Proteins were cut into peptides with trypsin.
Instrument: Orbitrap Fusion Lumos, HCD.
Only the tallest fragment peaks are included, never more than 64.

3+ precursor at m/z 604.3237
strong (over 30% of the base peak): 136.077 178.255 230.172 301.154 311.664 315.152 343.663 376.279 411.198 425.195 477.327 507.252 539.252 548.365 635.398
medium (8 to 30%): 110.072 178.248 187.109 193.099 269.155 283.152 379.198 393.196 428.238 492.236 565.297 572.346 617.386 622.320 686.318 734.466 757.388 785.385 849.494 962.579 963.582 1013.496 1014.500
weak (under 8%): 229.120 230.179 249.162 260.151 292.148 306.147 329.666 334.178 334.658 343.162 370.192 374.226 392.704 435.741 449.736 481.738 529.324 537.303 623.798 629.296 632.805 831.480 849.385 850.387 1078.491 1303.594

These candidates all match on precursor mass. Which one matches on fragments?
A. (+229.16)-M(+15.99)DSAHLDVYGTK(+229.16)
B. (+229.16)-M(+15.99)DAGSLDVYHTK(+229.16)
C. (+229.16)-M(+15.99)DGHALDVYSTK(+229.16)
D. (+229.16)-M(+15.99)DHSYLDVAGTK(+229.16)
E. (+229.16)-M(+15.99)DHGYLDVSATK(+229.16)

The answer is (+229.16)-M(+15.99)DHGYLDVSATK(+229.16), option E. b and y ion matches: 3 for A, 3 for B, 5 for C, 5 for D and 16 for E.

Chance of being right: 99%
Ions assigned:
H immonium: 110.072
Y immonium: 136.077
int(VS): 187.109
int(LD): 229.120
tag ion: 230.172
b3-H2O++: 306.147
b3++: 315.152
int(GYL): 334.178
b4-H2O++: 334.658
b4++: 343.663
y1: 376.279
b5++: 425.195
b2-CH4SO: 428.238
y2: 477.327
b6++: 481.738
b2: 492.236
b7++: 539.252
y3: 548.365
b3-CH4SO: 565.297
y4-H2O: 617.386
b4-CH4SO: 622.320
b3: 629.296
y4: 635.398
b4: 686.318
y5: 734.466
b5-CH4SO: 785.385
y6-H2O: 831.480
b5: 849.385
y6: 849.494
y7: 962.579
y7 isotope: 963.582
b7-CH4SO: 1013.496
b7-CH4SO isotope: 1014.500